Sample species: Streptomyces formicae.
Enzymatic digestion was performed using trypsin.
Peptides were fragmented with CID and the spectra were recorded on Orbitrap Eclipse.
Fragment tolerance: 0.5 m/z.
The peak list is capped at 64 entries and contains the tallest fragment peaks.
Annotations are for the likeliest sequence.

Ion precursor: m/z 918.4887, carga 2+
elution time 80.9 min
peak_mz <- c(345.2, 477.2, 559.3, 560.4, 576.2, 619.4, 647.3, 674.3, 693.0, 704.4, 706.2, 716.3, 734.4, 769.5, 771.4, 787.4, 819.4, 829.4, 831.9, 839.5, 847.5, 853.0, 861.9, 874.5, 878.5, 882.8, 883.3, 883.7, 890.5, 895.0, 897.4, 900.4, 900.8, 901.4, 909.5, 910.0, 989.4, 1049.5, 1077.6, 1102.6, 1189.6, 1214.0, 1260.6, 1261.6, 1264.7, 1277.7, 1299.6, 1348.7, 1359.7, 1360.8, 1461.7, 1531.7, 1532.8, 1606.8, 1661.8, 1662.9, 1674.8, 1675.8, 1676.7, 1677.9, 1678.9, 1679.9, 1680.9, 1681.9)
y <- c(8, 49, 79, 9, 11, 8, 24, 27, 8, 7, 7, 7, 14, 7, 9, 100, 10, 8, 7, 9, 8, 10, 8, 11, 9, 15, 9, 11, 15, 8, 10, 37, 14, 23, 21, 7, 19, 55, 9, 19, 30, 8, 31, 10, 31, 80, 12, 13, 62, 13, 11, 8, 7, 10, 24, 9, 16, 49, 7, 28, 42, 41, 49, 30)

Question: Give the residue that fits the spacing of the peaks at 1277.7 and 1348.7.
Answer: Measured gap 71.0 versus residue mass 71.0: a match to alanine (A).

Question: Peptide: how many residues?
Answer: The peptide is 15 residues long.

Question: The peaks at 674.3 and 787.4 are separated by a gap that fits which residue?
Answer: The two peaks differ by 113.1; this matches leucine or isoleucine (L/I), residue mass 113.1.

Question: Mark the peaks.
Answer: 559.3 y5+, 674.3 y6+ +D, 787.4 y7+ +L, 989.4 y9+ +SD, 1102.6 y10+ +L, 1189.6 y11+ +S, 1260.6 y12+ +A, 1359.7 y13+ +V, 477.2 b2+ +[+304.2071]-GD, 576.2 b3+ +V, 647.3 b4+ +A, 734.4 b5+ +S, 847.5 b6+ +L, 1049.5 b8+ +SD, 1277.7 b10+ +LD, 1348.7 b11+ +A, 1461.7 b12+ +L, 1532.8 b13+ +A, 1661.8 b14+ +E, 769.5 y7-H2O+, 716.3 b5-H2O+, 829.4 b6-H2O+, 619.4 a4+, 706.2 a5+, 819.4 a6+, 909.5 parent-H2O++, 560.4 y5+ isotope, 1261.6 y12+ isotope, 1360.8 y13+ isotope, 1662.9 b14+ isotope

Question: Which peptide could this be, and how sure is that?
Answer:
1. [+304.2071]-GDVASLSDLDALAER, high

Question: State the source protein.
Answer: Ketoreductase domain-containing protein (KY5_6062, A0A291QGZ1), residues 63 to 77.

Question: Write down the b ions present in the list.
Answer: b2, b3, b4, b5, b6, b8, b10, b11, b12, b13 and b14.

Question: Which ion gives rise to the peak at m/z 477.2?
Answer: m/z 477.2: b2+, the first 2 residues (GD), charge 1+.